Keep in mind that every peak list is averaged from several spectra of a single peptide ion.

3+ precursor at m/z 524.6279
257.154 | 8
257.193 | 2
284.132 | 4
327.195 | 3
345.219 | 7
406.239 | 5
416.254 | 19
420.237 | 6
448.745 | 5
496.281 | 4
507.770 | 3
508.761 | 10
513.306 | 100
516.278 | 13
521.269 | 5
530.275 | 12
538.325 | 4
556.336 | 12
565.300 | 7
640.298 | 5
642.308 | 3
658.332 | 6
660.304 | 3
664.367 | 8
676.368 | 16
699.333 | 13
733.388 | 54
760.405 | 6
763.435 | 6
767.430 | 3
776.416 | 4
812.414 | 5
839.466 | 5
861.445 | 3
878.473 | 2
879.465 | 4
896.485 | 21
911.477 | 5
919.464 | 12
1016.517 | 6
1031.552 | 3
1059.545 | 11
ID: KKPTTPWGYPALGR
Conf.: 0.99
Modified residues: none
Molecular formula: C74H114N20O18
Intensity explained: 80%
Protein match: Large ribosomal subunit protein uL2cz/uL2cy (rpl2-A, P17788)
Protein positions: 242-255
Organism: Zea mays
Order taken from the database: P3-T5, L12-R14
Fragment matches: y3 (345.219), y4 (416.254), y5 (513.306), y5++ (257.154), y6 (676.368), y7 (733.388), y8 (919.464), y9 (1016.517), y9++ (508.761), y12++ (658.332), b2 (257.193), b5 (556.336), b6++ (327.195), b7 (839.466), b7++ (420.237), b8 (896.485), b8++ (448.745), b9 (1059.545), b9++ (530.275), y5-NH3 (496.281), b5-H2O (538.325), b8-H2O (878.473), b8-NH3 (879.465), b9-H2O++ (521.269), a9 (1031.552), int PW (284.132), int PTTPWG (640.298)

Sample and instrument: Species: Zea mays. The peptide ions were fragmented by CID.